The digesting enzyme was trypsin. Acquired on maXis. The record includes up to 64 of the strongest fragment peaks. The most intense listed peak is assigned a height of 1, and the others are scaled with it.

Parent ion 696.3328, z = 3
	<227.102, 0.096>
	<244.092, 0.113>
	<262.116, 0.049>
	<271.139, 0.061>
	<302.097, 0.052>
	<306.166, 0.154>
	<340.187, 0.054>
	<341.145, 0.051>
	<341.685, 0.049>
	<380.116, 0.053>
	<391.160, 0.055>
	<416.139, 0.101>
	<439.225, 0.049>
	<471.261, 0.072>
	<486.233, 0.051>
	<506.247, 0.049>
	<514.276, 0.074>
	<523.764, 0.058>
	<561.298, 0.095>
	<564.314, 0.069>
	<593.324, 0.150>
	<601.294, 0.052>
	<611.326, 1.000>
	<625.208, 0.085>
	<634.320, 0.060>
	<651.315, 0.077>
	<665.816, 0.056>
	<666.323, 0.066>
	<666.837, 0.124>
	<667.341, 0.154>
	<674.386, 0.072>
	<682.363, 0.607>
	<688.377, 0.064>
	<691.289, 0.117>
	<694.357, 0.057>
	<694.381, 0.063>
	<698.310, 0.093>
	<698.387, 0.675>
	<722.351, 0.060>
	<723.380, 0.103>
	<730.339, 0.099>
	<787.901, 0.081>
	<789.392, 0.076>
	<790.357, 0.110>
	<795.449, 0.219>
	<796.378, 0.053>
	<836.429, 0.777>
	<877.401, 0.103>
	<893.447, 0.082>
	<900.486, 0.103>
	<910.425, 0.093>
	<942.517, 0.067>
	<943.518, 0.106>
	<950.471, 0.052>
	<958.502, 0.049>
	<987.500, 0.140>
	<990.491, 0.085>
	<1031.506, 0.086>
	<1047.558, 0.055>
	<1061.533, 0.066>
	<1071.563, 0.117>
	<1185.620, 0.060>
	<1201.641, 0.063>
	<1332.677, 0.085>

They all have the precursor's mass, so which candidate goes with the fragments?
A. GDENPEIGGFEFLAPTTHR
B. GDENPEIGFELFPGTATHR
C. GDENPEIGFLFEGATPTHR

Option A, GDENPEIGGFEFLAPTTHR. Matching the b and y ions to the spectrum gives 16 for A, 8 for B and 12 for C.

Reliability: 99%
Peak labels:
m/z 227.102: int(PE)
m/z 244.092: int(EN)
m/z 262.116: int(GGF)
m/z 302.097: b(3)
m/z 306.166: y(5)++
m/z 340.187: int(PEI)
m/z 341.145: int(ENP)
m/z 341.685: y(6)++
m/z 391.160: int(GGFE)
m/z 416.139: b(4)
m/z 514.276: y(4)
m/z 601.294: int(PEIGGF)
m/z 611.326: y(5)
m/z 625.208: b(6)-NH3
m/z 666.837: y(12)++
m/z 667.341: y(12)++ M+1
m/z 682.363: y(6)
m/z 723.380: y(13)++
m/z 787.901: y(14)++
m/z 795.449: y(7)
m/z 836.429: y(15)++
m/z 893.447: y(16)++
m/z 942.517: y(8)
m/z 1071.563: y(9)
m/z 1332.677: y(12)